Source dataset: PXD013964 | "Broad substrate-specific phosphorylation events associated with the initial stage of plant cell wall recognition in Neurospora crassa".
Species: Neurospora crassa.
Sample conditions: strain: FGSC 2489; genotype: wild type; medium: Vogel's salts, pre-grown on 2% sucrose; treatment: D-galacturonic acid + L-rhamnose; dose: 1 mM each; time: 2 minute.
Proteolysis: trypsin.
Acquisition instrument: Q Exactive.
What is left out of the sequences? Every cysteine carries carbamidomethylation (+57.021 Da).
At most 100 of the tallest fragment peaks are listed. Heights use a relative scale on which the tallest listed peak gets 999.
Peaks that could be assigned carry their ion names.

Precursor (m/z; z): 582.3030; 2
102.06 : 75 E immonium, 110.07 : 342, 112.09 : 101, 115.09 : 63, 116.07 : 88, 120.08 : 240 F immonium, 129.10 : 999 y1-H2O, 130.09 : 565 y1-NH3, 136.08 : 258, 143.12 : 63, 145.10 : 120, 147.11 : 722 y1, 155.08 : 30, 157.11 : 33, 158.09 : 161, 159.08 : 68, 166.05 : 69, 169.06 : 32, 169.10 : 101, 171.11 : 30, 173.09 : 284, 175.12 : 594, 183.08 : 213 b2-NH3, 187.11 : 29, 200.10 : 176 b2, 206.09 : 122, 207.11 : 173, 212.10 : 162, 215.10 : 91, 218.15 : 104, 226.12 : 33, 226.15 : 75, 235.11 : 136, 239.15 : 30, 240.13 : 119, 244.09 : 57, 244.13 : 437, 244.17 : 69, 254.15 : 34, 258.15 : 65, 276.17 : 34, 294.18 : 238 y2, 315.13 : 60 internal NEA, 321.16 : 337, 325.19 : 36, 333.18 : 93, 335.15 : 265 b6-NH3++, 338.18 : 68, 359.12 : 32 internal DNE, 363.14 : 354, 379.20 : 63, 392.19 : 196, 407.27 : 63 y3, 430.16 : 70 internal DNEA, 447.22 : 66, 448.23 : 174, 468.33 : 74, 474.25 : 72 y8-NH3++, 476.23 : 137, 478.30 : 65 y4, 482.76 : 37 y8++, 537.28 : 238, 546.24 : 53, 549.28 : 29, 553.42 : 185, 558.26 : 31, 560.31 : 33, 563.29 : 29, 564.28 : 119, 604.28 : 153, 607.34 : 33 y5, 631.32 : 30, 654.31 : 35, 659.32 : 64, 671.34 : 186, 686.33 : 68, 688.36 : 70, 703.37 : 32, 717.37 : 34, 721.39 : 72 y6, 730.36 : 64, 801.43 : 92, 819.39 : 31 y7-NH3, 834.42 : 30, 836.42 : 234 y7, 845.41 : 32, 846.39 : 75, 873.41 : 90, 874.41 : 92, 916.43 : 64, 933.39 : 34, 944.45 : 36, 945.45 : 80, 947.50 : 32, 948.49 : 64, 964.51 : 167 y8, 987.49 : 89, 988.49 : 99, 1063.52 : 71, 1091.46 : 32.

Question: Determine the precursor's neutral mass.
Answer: Multiplying (m/z − 1.00728) by 2 gives a neutral mass of 1162.591 Da.

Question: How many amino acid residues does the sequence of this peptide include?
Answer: Length: 10 residues.

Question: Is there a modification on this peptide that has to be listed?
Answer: Modifications to report: none.

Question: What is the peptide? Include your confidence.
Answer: AQKDNEALFK (99%)

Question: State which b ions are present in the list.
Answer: b2.

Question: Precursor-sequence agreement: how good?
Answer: The error is -5.8 ppm, given a calculated m/z of 582.3064.

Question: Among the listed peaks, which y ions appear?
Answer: y1, y2, y3, y4, y5, y6, y7 and y8.

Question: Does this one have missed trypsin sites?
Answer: 1 missed: after K3.